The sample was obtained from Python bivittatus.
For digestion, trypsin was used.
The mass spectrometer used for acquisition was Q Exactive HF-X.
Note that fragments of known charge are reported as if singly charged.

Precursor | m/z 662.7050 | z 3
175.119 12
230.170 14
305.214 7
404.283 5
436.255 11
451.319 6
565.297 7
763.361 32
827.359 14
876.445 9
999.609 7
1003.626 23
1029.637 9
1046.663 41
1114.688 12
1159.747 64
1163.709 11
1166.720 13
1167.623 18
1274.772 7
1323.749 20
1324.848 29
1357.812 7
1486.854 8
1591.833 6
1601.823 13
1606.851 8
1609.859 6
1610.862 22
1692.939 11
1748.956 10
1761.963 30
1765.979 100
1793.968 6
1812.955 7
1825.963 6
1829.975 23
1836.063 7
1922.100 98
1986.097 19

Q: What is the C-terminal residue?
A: Arginine, R.

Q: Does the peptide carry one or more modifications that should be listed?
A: Yes, record a TMTpro tag on the N-terminus, oxidation on M3 and a TMTpro tag on K10.

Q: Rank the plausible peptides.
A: [TMTpro]-MEM[Oxidation]DIPTQIK[TMTpro]R [0.99]

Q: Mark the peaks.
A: y1 at 175.119, y6 at 1046.663, y7 at 1159.747, y8 at 1274.772, b1 at 436.255, b2 at 565.297, b4 at 827.359, y6-NH3 at 1029.637, y9-CH4SO at 1357.812, y10-CH4SO at 1486.854, b4-CH4SO at 763.361, b5-CH4SO at 876.445, b10-H2O at 1793.968, p at 1986.097, intact tag at 305.214

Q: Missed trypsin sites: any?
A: 1; cleavage was missed after K10.

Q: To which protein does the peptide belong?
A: Titin (TTN, A0A9F5I8Y1), residues 786 to 796.

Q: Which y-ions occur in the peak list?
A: y1, y6, y7 and y8.

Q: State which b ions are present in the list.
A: b1, b2 and b4.